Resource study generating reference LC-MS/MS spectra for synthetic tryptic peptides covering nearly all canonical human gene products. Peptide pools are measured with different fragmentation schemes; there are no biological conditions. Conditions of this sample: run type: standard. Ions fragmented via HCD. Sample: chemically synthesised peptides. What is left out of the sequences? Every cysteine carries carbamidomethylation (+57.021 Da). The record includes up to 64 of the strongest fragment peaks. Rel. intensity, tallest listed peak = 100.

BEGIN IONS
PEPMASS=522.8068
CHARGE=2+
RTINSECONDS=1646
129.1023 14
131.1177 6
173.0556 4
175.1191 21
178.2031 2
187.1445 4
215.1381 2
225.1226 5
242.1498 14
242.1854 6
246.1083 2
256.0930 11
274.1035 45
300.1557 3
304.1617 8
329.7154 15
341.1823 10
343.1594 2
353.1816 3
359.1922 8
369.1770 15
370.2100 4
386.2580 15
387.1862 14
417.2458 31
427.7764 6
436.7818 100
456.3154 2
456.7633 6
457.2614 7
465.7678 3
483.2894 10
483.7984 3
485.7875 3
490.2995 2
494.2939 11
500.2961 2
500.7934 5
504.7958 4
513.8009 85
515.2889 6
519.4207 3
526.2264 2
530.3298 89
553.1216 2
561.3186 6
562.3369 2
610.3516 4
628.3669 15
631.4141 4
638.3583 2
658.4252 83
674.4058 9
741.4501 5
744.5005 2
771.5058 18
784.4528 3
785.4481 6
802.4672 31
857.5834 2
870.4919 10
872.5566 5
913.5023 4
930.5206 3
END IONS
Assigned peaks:
- y1, 175.1191
- y2, 304.1617
- y3, 417.2458
- y4, 530.3298
- y5, 658.4252
- y5++, 329.7154
- y6, 771.5058
- y6++, 386.2580
- y7, 872.5566
- y7++, 436.7818
- y8++, 494.2939
- b2, 173.0556
- b3, 274.1035
- b4, 387.1862
- b6, 628.3669
- b7, 741.4501
- b8, 870.4919
- y7-H2O++, 427.7764
- b3-H2O, 256.0930
- b4-H2O, 369.1770
- b6-H2O, 610.3516
- a3, 246.1083
- a4, 359.1922
- precursor-H2O++, 513.8009
- int. TL-CO, 187.1445
- int. TL, 215.1381
- int. LK, 242.1854
- int. TLKI, 456.3154
Plausible peptides:
1. GDTLKIIER | almost certain
PTMs: none | Molecular formula: C45H81N13O15 | Precursor error: +1.5 ppm | Share of listed intensity explained: 77% | Backbone bonds with an ion: 8 of 8 | Precursor neutral mass: 1043.599 Da | Order taken from the database: none